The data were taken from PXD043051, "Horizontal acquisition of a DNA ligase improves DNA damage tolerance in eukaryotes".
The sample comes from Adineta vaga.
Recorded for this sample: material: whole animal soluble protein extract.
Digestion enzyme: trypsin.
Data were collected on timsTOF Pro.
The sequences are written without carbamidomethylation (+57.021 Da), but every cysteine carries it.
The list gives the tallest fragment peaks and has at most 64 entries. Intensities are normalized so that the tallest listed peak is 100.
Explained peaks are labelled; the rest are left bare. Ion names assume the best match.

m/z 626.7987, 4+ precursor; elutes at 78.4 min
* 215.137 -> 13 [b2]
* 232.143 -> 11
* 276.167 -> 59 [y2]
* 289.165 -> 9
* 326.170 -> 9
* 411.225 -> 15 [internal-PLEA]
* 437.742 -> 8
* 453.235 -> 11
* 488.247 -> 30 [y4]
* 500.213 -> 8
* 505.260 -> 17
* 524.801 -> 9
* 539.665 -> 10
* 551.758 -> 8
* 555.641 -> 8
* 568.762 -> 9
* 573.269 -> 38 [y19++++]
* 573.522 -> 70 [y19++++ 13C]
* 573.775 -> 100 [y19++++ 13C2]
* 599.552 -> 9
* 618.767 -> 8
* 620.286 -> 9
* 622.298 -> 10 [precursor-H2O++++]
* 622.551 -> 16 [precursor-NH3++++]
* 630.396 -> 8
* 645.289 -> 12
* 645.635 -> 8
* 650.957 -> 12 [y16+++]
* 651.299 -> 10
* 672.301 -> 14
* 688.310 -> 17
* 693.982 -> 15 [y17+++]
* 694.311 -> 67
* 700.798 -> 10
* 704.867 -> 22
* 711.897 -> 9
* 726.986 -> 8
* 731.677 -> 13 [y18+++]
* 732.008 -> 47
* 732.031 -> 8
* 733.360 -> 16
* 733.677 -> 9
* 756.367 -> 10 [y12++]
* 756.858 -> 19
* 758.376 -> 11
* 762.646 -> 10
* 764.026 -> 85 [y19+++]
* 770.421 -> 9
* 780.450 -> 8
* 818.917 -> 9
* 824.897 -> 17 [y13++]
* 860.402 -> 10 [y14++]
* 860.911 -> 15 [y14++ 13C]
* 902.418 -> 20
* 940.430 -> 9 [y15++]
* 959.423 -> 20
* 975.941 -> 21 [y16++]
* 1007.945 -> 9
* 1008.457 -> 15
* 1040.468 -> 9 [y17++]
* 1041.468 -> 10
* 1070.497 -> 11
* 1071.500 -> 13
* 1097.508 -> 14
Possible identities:
  LTPLEACAHTFFDELRDPDTR (secure)
Molecular formula: C109H166N30O36S
Theoretical neutral mass: 2503.1802 Da
Error: -5.8 ppm
Share of listed intensity explained: 49%
Cleavages seen: 10 of 20
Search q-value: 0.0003
Order not fixed by the main ion series: L1-T2, T10-D17, P18-D19, T20-R21